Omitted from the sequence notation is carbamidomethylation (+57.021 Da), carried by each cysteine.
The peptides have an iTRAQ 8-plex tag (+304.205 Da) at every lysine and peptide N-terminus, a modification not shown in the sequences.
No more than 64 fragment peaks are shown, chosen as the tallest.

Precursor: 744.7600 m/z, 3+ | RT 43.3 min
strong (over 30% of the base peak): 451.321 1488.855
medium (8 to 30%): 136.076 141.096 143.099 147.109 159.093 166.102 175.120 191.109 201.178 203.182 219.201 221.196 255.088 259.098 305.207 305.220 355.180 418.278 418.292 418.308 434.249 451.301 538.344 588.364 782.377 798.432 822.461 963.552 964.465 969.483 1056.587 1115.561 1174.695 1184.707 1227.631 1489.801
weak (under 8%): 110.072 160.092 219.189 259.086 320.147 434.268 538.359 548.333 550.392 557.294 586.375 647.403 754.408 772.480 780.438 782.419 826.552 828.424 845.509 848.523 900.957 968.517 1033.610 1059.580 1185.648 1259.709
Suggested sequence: LPAWAESPIDFIHK
Confidence in the match: 90%
Alternative assignments: none
Modified residues: only the fixed ones; Theoretical neutral mass: 2231.2564 Da; Precursor mass error: +0.8 ppm; Neutral mass: 2231.258 Da
Assigned peaks: 451.321: y1 | 848.523: y4 | 963.552: y5 | 418.292: b1 | 772.480: b4 | 1059.580: b7 | 110.072: H immonium | 159.093: W immonium

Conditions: Sample species: Arachis hypogaea. Recorded for this sample: run type: fraction series; material: shell; extract: high-pH reversed-phase peptide fraction; itraq channels: mixed treatment conditions. Proteins were digested with trypsin. The mass spectrometer used for acquisition was TripleTOF 5600.